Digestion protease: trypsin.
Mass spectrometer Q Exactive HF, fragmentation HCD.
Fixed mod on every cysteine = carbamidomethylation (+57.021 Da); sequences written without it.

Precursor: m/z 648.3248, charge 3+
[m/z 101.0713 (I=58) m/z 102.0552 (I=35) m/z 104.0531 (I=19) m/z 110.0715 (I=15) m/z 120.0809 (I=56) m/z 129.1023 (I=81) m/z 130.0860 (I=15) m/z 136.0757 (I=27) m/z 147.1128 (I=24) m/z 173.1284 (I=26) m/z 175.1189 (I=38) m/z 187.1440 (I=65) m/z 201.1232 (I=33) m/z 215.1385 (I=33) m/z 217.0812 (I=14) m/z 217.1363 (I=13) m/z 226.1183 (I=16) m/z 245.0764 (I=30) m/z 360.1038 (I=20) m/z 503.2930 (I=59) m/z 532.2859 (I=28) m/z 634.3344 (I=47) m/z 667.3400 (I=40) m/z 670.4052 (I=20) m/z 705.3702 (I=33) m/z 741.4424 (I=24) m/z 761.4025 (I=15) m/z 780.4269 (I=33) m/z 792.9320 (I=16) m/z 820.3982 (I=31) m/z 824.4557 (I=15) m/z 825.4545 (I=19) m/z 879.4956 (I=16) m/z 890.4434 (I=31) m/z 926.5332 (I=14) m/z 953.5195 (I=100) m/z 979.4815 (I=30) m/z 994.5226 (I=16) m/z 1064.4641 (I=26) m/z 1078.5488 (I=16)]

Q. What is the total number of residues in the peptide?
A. 17 residues.

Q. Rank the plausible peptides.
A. IPQQAELVDEDAMSQIR [99%]

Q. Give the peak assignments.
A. 101.0713 = Q immonium; 102.0552 = E immonium; 104.0531 = M immonium; 175.1189 = y1; 360.1038 = internal-DED; 503.2930 = y4; 634.3344 = y5; 667.3400 = b6; 705.3702 = y6; 780.4269 = b7; 820.3982 = y7; 879.4956 = b8; 994.5226 = b9; 1064.4641 = y9